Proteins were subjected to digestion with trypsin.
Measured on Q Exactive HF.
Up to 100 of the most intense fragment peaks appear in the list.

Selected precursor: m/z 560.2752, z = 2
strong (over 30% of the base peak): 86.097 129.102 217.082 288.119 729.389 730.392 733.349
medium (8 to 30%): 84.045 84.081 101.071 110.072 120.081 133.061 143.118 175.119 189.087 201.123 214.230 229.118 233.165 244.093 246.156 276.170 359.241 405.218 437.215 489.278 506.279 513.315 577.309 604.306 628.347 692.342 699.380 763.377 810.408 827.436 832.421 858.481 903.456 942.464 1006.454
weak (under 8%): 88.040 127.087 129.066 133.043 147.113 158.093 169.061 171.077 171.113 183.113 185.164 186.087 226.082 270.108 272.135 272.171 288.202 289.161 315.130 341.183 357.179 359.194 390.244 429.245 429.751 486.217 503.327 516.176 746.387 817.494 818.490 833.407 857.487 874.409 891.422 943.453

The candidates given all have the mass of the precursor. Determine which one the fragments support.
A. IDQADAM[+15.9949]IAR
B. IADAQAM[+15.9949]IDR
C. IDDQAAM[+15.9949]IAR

IDQADAM[+15.9949]IAR, listed as A. How many b and y ions does each candidate match? 13 for A, 2 for B and 10 for C.

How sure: high, 99%
Peak assignments: 175.119 y1 +R | 246.156 y2 +A | 359.241 y3 +I | 506.279 y4 +M[+15.9949] | 577.309 y5 +A | 289.161 y5^2+ | 692.342 y6 +D | 763.377 y7 +A | 891.422 y8 +Q | 1006.454 y9 +D | 229.118 b2 +ID | 357.179 b3 +Q | 874.409 b8 | 158.093 y1-NH3 | 513.315 y5-CH4SO | 628.347 y6-CH4SO | 699.380 y7-CH4SO | 827.436 y8-CH4SO | 437.215 y8-H2O^2+ | 942.464 y9-CH4SO | 201.123 a2 | 315.130 internal DQA | 84.045 Imm-Q-NH3 | 86.097 Imm-L/I | 88.040 Imm-D | 101.071 Imm-Q